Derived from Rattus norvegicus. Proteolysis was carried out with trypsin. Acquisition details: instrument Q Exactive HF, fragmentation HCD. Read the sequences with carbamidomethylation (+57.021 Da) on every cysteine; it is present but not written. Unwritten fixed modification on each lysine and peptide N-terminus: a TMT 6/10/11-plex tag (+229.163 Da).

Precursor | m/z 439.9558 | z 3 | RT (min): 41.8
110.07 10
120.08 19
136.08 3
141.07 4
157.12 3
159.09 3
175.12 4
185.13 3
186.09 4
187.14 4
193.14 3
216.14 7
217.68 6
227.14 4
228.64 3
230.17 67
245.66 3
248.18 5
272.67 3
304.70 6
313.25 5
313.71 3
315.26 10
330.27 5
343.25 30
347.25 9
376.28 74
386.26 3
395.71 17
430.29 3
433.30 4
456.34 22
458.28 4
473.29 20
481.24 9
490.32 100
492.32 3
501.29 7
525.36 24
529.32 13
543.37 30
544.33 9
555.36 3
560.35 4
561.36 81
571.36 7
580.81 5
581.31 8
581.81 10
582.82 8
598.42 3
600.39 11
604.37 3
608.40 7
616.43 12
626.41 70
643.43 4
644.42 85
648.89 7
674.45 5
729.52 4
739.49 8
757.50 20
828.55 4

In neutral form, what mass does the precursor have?
1316.846 Da, where the mass equals 3 times (m/z − 1.00728).

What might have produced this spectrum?
IISTLANK (confident)

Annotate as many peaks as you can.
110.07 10 ?
120.08 19 ?
136.08 3 ?
141.07 4 ?
157.12 3 ?
159.09 3 ?
175.12 4 ?
185.13 3 internal LA
186.09 4 internal AN
187.14 4 ?
193.14 3 ?
216.14 7 ?
217.68 6 ?
227.14 4 ?
228.64 3 ?
230.17 67 whole tag
245.66 3 y2(2+)
248.18 5 ?
272.67 3 y3-17(2+)
304.70 6 ?
313.25 5 ?
313.71 3 ?
315.26 10 a1
330.27 5 ?
343.25 30 b1
347.25 9 ?
376.28 74 y1
386.26 3 ?
395.71 17 ?
430.29 3 ?
433.30 4 ?
456.34 22 b2
458.28 4 ?
473.29 20 y2-17
481.24 9 ?
490.32 100 y2
492.32 3 ?
501.29 7 ?
525.36 24 b3-18
529.32 13 ?
543.37 30 b3
544.33 9 y3-17
555.36 3 ?
560.35 4 ?
561.36 81 y3
571.36 7 ?
580.81 5 ?
581.31 8 ?
581.81 10 ?
582.82 8 ?
598.42 3 ?
600.39 11 ?
604.37 3 ?
608.40 7 ?
616.43 12 a4
626.41 70 b4-18
643.43 4 ?
644.42 85 b4
648.89 7 ?
674.45 5 ?
729.52 4 ?
739.49 8 b5-18
757.50 20 b5
828.55 4 b6

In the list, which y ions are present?
y1, y2 and y3.

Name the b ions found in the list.
b1, b2, b3, b4, b5 and b6.